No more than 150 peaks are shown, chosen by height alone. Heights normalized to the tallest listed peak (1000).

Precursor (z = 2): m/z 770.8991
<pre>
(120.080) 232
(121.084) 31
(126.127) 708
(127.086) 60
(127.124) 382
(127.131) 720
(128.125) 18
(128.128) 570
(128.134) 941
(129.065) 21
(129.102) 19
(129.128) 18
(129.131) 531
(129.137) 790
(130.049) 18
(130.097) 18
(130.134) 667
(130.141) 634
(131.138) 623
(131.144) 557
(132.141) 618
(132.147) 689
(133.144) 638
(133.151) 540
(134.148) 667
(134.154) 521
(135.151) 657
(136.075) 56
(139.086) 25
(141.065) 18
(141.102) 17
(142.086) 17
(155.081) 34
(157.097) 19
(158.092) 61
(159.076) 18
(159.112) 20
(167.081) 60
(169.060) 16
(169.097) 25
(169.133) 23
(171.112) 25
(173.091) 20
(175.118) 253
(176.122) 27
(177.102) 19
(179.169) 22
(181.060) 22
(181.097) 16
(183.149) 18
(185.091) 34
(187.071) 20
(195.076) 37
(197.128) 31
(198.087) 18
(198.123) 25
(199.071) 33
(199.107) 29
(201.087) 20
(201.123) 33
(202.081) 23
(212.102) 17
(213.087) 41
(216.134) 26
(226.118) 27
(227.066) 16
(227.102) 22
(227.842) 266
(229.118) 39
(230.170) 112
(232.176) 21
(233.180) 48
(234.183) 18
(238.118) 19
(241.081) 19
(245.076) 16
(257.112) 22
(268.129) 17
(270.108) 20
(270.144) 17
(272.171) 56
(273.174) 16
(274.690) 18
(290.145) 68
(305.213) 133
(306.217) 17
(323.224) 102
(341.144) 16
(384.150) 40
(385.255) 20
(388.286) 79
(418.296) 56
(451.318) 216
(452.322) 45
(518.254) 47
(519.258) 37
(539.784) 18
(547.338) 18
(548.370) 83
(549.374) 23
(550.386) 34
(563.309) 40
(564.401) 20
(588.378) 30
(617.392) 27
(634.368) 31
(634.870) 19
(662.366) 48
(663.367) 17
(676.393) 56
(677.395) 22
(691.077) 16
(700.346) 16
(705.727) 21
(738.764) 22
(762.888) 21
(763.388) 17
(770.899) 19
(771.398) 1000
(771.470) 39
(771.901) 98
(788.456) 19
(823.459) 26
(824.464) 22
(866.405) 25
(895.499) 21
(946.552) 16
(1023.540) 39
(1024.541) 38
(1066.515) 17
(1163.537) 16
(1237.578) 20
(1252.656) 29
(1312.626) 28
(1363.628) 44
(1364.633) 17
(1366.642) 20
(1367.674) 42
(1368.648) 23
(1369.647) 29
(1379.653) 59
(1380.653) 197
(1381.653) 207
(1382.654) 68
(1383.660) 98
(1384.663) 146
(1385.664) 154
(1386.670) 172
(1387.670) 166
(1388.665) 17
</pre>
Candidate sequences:
  [+304.2071]-GNSLFAEVEDR, probability 0.99
Modified residues: a TMTpro tag on the N-terminus
Formula: C60[13C]7H106N16[15N]2O23
Explained intensity: 69%
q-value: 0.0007
Organism: Homo sapiens
Neutral mass: 1539.784 Da
Residues whose order the peaks leave open: G1-S3, A6-E7, V8-E9
Interpreted peaks: 120.080: Imm-F, 121.084: Imm-F isotope, 126.127: reporter, 127.124: reporter, 127.131: reporter, 128.125: reporter, 128.128: reporter, 128.134: reporter, 129.128: reporter, 129.131: reporter, 129.137: reporter, 130.134: reporter, 130.141: reporter, 131.138: reporter, 131.144: reporter, 132.141: reporter, 132.147: reporter, 133.144: reporter, 133.151: reporter, 134.148: reporter, 134.154: reporter, 135.151: reporter, 158.092: y1-NH3, 175.118: y1, 176.122: y1 isotope, 290.145: y2, 305.213: intact tag, 306.217: intact tag isotope, 518.254: y4, 563.309: b3, 676.393: b4, 677.395: b4 isotope, 770.899: prec²⁺, 823.459: b5, 824.464: b5 isotope, 1023.540: b7, 1024.541: b7 isotope

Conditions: The sample analysed here came from Homo sapiens. Enzyme: trypsin. Note that fragmentation was by HCD.